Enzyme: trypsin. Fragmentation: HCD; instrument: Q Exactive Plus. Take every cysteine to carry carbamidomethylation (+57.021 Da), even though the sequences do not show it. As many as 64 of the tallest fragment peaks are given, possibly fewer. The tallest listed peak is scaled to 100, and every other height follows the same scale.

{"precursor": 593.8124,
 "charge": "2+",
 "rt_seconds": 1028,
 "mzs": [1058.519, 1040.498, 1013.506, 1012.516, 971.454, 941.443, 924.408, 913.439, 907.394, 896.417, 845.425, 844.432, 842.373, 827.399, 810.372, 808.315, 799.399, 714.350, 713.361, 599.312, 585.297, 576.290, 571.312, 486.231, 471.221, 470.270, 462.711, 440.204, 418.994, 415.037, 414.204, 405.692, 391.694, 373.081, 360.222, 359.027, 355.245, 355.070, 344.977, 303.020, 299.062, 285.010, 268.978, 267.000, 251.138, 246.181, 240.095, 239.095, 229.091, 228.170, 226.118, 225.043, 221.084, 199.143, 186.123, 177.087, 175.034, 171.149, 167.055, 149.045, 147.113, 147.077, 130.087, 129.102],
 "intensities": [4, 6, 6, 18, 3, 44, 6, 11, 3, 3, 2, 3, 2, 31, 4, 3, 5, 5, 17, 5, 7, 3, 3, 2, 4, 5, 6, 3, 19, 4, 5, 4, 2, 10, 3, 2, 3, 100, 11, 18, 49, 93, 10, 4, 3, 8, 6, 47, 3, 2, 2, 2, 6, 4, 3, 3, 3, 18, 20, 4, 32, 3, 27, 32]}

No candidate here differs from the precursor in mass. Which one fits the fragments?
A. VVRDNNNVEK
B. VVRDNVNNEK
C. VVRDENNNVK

C

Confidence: firm
Explained peaks: y1-H2O at 129.102; y1-NH3 at 130.087; y1 at 147.113; a2 at 171.149; b2 at 199.143; y2-H2O at 228.170; y2 at 246.181; b3 at 355.245; y3 at 360.222; b7-NH3(2+) at 405.692; b7(2+) at 414.204; b8-NH3(2+) at 462.711; b4 at 470.270; b8(2+) at 471.221; y8-NH3(2+) at 486.231; prec-NH3(2+) at 585.297; b5 at 599.312; b6 at 713.361; a7 at 799.399; b7-NH3 at 810.372; b7 at 827.399; b8-NH3 at 924.408; b8 at 941.443; y8-NH3 at 971.454; a9 at 1012.516; b9 at 1040.498